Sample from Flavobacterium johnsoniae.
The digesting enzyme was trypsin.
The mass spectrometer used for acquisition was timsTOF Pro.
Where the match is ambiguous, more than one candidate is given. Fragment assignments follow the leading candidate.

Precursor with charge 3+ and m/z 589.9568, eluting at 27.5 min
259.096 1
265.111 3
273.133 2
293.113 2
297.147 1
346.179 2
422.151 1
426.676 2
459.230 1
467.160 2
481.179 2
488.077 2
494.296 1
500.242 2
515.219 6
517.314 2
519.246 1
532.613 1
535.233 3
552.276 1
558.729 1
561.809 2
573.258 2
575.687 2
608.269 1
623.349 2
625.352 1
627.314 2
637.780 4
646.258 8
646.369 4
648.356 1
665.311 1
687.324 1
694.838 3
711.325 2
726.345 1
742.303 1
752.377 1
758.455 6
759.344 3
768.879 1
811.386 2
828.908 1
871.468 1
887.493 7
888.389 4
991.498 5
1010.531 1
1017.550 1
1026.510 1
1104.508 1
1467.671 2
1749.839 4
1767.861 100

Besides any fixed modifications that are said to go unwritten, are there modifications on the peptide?
Nope.

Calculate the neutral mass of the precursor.
It is 1766.849 Da, since (m/z − 1.00728) × 3 gives that value.

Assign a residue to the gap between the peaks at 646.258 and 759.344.
The observed gap, 113.086, agrees with the residue mass of leucine or isoleucine (L/I), 113.084.

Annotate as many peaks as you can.
494.296 y4 | 623.349 y5 | 752.377 y6 | 561.809 y9 2+ | 627.314 y10 2+ | 515.219 b4 | 646.258 b5 | 759.344 b6 | 888.389 b7 | 573.258 b9 2+ | 637.780 b10 2+ | 811.386 b13 2+ | 991.498 y8-H2O | 1767.861 p

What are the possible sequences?
RENDMLEKEEIFSK, probability 99%

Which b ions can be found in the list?
b4, b5, b6, b7, b9, b10 and b13.

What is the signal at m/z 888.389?
The ion b7 accounts for m/z 888.389: the first 7 residues (RENDMLE), charge 1+.

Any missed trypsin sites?
Cleavage did not occur after R1 and K8; the total is 2.

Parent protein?
DNA-binding protein (SAMN05444388_10662, A0A1M5PUZ5), residues 7 to 20; the same sequence is also encoded elsewhere (other genes: 1).